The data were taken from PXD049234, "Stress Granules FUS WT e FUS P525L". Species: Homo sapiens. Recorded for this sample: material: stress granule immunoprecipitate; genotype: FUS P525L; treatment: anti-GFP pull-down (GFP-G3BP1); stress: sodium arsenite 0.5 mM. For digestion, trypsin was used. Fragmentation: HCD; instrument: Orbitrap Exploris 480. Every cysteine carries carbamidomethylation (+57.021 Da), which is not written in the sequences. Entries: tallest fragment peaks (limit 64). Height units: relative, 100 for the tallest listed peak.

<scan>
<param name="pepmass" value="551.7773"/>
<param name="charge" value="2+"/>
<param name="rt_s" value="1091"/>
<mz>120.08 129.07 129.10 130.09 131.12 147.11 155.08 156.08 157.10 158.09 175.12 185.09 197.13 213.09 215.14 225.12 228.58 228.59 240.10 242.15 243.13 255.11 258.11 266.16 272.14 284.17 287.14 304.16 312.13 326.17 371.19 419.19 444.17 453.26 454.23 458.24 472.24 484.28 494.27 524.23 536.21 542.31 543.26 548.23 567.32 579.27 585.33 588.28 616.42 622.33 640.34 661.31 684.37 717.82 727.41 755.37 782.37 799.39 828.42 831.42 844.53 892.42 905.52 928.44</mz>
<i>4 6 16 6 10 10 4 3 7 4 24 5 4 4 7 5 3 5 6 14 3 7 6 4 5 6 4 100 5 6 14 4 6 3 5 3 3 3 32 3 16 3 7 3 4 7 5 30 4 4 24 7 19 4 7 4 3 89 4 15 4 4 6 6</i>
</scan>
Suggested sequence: DRGLLEDER
How sure: confident
Calculated mass: 1101.5415 Da; Precursor error: -1.3 ppm; Bond coverage: 7 of 8; Source protein: RNA-binding protein MEX3A (MEX3A, A1L020); Order not fixed by the main ion series: G3-L4
Assigned peaks:
  175.12 y1
  304.16 y2
  419.19 y3
  548.23 y4
  661.31 y5
  831.42 y7
  494.27 y8^2
  272.14 b2
  684.37 b6
  799.39 b7
  928.44 b8
  158.09 y1-17
  287.14 y2-17
  255.11 b2-17
  312.13 b3-17
  782.37 b7-17
  543.26 p-17^2
  215.14 int(LE-28)
  225.12 int(LE-18)
  243.13 int(LE)